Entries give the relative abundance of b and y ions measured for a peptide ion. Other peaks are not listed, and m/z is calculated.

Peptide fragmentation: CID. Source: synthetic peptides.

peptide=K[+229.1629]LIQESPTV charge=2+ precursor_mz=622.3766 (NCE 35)
219.134(3%) y2;
316.187(46%) y3;
403.219(11%) y4;
421.271(1%) b5^2;
464.787(13%) b6^2;
471.349(6%) b2;
513.313(14%) b7^2;
532.261(24%) y5;
563.837(57%) b8^2;
584.433(16%) b3;
660.320(7%) y6;
712.492(13%) b4;
773.404(4%) y7;
841.534(23%) b5;
928.567(100%) b6

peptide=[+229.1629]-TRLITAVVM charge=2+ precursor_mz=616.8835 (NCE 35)
249.127(5%) y2;
357.247(1%) b4^2;
407.771(3%) b5^2;
443.290(15%) b6^2;
492.824(79%) b7^2;
520.280(2%) y5;
542.358(100%) b8^2;
600.403(2%) b3;
713.487(2%) b4;
814.535(1%) b5;
885.572(8%) b6;
984.640(25%) b7;
1083.709(5%) b8

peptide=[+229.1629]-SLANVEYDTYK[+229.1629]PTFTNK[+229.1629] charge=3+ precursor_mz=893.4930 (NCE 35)
317.202(19%) b1;
376.276(84%) y1;
430.286(8%) b2;
490.319(5%) y2;
501.323(3%) b3;
591.366(6%) y3;
615.366(16%) b4;
647.400(18%) y7^2;
714.435(11%) b5;
728.932(6%) y8^2;
738.435(3%) y4;
779.456(100%) y9^2;
836.969(5%) y10^2;
839.482(2%) y5;
843.477(12%) b6;
871.972(77%) b11^2;
918.501(12%) y11^2;
920.498(3%) b12^2;
936.535(67%) y6;
971.022(6%) b13^2;
983.022(9%) y12^2;
1006.541(2%) b7;
1032.556(7%) y13^2;
1044.556(3%) b14^2;
1089.578(9%) y14^2;
1095.080(6%) b15^2;
1121.568(42%) b8;
1125.096(12%) y15^2;
1152.102(7%) b16^2;
1181.638(9%) y16^2;
1222.615(3%) b9;
1293.793(3%) y7;
1385.679(4%) b10;
1557.904(13%) y9;
1742.937(3%) b11

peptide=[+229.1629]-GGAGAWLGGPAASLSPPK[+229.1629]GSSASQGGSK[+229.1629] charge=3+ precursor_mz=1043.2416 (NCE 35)
344.213(1%) b2;
376.276(4%) y1;
415.250(4%) b3;
463.308(2%) y2;
472.272(5%) b4;
520.329(1%) y3;
543.309(12%) b5;
577.351(5%) y4;
705.409(1%) y5;
726.415(3%) y11^2;
729.388(16%) b6;
774.941(9%) y12^2;
792.441(5%) y6;
823.467(100%) y13^2;
842.472(26%) b7;
863.478(7%) y7;
866.983(32%) y14^2;
899.494(11%) b8;
923.525(9%) y15^2;
950.510(4%) y8;
956.515(18%) b9;
967.041(18%) y16^2;
1002.560(9%) y17^2;
1017.580(10%) b18^2;
1086.605(10%) y19^2;
1089.607(3%) b20^2;
1094.564(10%) y10;
1115.116(7%) y20^2;
1124.605(7%) b11;
1133.123(4%) b21^2;
1143.626(25%) y21^2;
1168.642(5%) b22^2;
1195.642(8%) b12;
1200.168(11%) y22^2;
1212.158(4%) b23^2;
1276.187(4%) b24^2;
1282.674(9%) b13;
1293.208(11%) y23^2;
1304.698(2%) b25^2;
1328.727(2%) y24^2;
1333.208(3%) b26^2;
1357.237(6%) y25^2;
1376.725(4%) b27^2;
1395.758(6%) b14;
1421.267(2%) y27^2;
1451.822(2%) y11;
1482.790(23%) b15;
1548.875(7%) y12;
1645.927(21%) y13;
1732.959(5%) y14;
1846.043(2%) y15;
1933.075(2%) y16